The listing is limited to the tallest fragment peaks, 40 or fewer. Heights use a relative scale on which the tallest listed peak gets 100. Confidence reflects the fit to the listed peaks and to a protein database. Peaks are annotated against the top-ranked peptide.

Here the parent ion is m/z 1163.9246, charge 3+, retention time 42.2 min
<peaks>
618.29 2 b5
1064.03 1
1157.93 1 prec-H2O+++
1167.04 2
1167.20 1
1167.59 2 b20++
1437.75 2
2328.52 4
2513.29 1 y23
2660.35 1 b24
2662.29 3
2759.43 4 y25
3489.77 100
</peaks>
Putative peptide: DQFNLIVFSTEATQ[+0.9840]WRPSLVPASAENVNKAR
Reliability: 0.15
Competing matches: DQFNLIVFSTEATQWRPSLVPASAENVN[+0.9840]KAR [0.10]; DQFNLIVFSTEATQWRPSLVPASAEN[+0.9840]VNKAR [0.10]

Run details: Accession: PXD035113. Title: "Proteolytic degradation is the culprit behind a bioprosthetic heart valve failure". Origin (species): Homo sapiens. Digestion protease: trypsin. MS instrument: maXis.